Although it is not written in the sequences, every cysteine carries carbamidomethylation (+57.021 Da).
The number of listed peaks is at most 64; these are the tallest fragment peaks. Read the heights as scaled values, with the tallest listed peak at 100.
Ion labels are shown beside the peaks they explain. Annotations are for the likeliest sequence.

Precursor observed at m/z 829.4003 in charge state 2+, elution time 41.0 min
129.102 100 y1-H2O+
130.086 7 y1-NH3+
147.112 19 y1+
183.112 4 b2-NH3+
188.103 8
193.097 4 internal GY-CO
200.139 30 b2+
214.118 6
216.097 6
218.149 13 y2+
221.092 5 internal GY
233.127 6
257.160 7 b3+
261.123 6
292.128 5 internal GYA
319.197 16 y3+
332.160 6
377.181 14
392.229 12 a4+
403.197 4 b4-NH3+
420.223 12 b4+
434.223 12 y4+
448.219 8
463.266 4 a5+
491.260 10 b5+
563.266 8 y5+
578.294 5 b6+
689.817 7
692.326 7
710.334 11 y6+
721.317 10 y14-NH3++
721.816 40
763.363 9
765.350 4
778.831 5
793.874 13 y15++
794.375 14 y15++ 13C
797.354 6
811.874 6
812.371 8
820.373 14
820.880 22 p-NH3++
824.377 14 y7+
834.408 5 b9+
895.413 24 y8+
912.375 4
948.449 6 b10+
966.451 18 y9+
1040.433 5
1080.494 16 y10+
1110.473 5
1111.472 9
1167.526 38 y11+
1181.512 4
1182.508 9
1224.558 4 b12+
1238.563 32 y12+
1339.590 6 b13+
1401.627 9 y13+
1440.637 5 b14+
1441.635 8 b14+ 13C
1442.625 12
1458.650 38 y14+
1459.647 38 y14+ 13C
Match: AKGYASNAANFEDTAK (90%)
Modifications: none | Theoretical neutral mass: 1656.7744 Da | Backbone bonds with an ion: 15 of 15 | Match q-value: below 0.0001 | Neutral mass: 1656.786 Da | Order not shown by the fragments: none

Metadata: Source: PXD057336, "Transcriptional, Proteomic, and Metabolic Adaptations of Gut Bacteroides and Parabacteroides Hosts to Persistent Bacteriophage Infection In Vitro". The proteins had been digested by trypsin. Spectra were acquired by HCD fragmentation; the instrument was Orbitrap Exploris 480.